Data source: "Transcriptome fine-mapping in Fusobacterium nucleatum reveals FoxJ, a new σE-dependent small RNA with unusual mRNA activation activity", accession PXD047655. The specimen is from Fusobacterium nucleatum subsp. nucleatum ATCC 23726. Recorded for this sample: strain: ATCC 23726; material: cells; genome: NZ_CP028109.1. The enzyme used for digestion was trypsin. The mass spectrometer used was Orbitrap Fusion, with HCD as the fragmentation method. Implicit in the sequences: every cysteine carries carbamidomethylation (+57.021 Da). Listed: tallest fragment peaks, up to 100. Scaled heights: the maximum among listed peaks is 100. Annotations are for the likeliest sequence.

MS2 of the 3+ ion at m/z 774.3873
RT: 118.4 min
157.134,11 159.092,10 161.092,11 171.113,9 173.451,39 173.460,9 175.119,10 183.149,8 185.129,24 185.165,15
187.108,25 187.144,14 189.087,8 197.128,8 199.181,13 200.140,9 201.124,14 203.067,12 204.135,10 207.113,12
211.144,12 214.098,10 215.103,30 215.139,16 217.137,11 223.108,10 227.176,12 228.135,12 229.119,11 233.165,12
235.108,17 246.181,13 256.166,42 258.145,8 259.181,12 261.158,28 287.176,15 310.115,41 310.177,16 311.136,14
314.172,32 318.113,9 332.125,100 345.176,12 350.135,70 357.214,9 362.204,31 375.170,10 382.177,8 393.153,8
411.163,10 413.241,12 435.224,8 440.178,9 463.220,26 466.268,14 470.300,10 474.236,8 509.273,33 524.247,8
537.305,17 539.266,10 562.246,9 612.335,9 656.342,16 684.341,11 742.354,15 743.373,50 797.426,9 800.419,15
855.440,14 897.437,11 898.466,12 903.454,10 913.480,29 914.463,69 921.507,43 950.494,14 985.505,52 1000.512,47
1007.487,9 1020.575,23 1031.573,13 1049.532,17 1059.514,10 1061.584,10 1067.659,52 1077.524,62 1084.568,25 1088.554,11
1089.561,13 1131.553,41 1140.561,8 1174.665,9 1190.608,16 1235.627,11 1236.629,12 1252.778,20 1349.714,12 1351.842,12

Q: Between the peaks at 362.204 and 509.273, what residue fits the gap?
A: Peak-to-peak difference 147.069; matches phenylalanine (F), residue mass 147.068.

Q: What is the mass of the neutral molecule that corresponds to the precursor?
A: (m/z − 1.00728) × 3 = 2320.140 Da.

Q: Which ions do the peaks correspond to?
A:
| m/z | ion |
|---|---|
| 261.158 | y2 +NK |
| 362.204 | y3 +T |
| 509.273 | y4 +F |
| 656.342 | y5 +F |
| 743.373 | y6 +S |
| 913.480 | y8 +GI |
| 1000.512 | y9 +S |
| 1131.553 | y10 +M |
| 357.214 | b3 +KVE |
| 470.300 | b4 +I |
| 800.419 | b8 |
| 914.463 | b9 +N |
| 1077.524 | b10 +Y |
| 539.266 | b10 2+ |
| 1190.608 | b11 +I |
| 345.176 | y3-NH3 |
| 211.144 | b2-NH3 |
| 897.437 | b9-NH3 |
| 1059.514 | b10-H2O |
| 1049.532 | a10 |
| 228.135 | internal IGG |
| 258.145 | internal SGI |
| 382.177 | internal SFF |

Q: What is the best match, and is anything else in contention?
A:
#1 KVEIGGSENYIMSGISFFTNK, probability 0.99
Likely interfering peptide: DVVVVGSSNIVGKPIAALILNSR, 3+, precursor 774.45. Ions: y1 175.119, b2 215.103, b3 314.172, b4 413.241, y10 1067.659, y12 1252.778, y13 1351.842